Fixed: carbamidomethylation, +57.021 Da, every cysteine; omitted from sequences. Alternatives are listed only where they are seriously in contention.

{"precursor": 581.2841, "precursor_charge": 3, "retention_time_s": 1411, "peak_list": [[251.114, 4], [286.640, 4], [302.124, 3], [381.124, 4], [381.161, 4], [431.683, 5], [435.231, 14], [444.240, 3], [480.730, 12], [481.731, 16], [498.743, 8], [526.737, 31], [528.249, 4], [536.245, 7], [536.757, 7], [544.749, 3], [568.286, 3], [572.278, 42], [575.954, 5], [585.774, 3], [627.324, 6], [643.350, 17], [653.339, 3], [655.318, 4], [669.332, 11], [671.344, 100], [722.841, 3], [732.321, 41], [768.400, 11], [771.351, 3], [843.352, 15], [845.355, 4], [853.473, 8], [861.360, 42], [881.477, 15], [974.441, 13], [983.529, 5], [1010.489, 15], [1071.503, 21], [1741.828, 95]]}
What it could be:
1. TNRAEVPIECHYPR 99%
Error: -3.5 ppm
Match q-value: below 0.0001
Protein: Zona pellucida sperm-binding protein 3 (ZP3, P48830)
Protein's organism: Bos taurus
Precursor neutral mass: 1740.830 Da
Residues whose order the peaks leave open: T1-E5, Y12-R14
Peak identities:
b5^2+	286.64
y3	435.23
y8^2+	536.25
b5	572.28
b10^2+	585.77
a6	643.35
b6-H2O	653.34
b6	671.34
y5	732.32
b7	768.40
y6-H2O	843.35
y6	861.36
b8	881.48
y7	974.44
y8	1071.50
precursor	1741.83

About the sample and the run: Species of origin: Bos taurus. The study compares the proteome of bovine embryos developed in vivo (recovered from superovulated, inseminated donors) with embryos produced in vitro, to assess the maternal contribution to early development. Pools of 4 grade-1 embryos at five stages (4-6 cell, 8-12 cell, morula, compact morula, blastocyst) were analysed by label-free quantitative nanoLC-MS/MS, with 3-4 pools per origin and stage. Recorded for this sample: material: pool of 4 embryos; time: 4-6 cell stage. The digesting enzyme was trypsin. Acquired on timsTOF.